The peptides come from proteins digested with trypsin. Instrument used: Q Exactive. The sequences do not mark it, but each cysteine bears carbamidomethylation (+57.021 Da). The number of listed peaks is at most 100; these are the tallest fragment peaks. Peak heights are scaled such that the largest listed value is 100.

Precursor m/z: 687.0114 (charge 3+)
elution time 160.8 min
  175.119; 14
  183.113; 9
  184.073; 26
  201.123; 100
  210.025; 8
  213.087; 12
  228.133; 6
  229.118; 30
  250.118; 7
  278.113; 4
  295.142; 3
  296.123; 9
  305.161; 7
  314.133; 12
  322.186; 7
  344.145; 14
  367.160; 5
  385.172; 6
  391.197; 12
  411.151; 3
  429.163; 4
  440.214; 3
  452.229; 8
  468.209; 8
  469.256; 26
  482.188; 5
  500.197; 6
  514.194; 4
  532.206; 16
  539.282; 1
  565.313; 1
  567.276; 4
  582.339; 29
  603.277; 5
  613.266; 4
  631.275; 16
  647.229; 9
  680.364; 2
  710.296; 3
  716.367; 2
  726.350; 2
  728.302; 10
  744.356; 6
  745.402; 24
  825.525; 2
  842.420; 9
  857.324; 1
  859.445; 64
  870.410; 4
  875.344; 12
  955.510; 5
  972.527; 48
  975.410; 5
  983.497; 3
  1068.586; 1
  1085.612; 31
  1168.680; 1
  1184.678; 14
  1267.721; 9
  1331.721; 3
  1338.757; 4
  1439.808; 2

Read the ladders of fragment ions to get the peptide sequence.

The 3+ precursor ion, m/z 687.0114, has neutral mass 2058.012 Da.

y ladder, read from the C-terminal end, beginning with water plus a proton (19.018):
y1 175.119: +156.101 = R
y2 322.186: +147.067 = F
y3 469.256: +147.070 = F
y4 582.339: +113.083 = L/I
y5 745.402: +163.063 = Y
y6 859.445: +114.043 = N
y7 972.527: +113.082 = L/I
y8 1085.612: +113.085 = L/I
y9 1184.678: +99.066 = V
y10 1331.721: +147.043 = M(+15.99)
Gap from the last y ion to MH+: 727.30 = unidentified residues

b ladder from the N-terminus, baseline proton = 1.007:
b2 229.118: +228.111 = a gap (could be D + L/I, or E + V, or M + P, in either order)
b3 344.145: +115.027 = D
b? 728.302: +384.157 = unidentified residues
b? 875.344: +147.042 = M(+15.99)

Sequence with mass gaps: <gap 228.111>D<gap 384.157>M[Oxidation]VLLNYLFFR. Leu and Ile weigh the same, so both are written L.

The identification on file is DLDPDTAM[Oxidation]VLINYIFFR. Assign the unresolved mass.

The gap of 228.111 is DL, calculated 228.111.
The gap of 384.157 is PDTA, calculated 384.164.
Calculated mass 2058.013 Da; observed 2058.012 Da.

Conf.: secure
Peak identities: y1+ 175.119, y2+ 322.186, y3+ 469.256, y4+ 582.339, y5+ 745.402, y6+ 859.445, y7+ 972.527, y8+ 1085.612, y9+ 1184.678, y10+ 1331.721, b2+ 229.118, b3+ 344.145, b7+ 728.302, b8+ 875.344, y2-NH3+ 305.161, y3-NH3+ 452.229, y4-NH3+ 565.313, y6-NH3+ 842.420, y7-NH3+ 955.510, y8-NH3+ 1068.586, y10-CH4SO+ 1267.721, y11-CH4SO+ 1338.757, y12-CH4SO+ 1439.808, b7-H2O+ 710.296, a2+ 201.123, int. DP 213.087, int. IN 228.133, int. NY-CO 250.118, int. NY 278.113, int. FF 295.142, int. PDT-H2O 296.123, int. PDT 314.133, int. PDTA 385.172, int. INY 391.197, int. DPDT 429.163, int. PDTAM[Oxidation] 532.206, int. PDTAM[Oxidation]V 631.275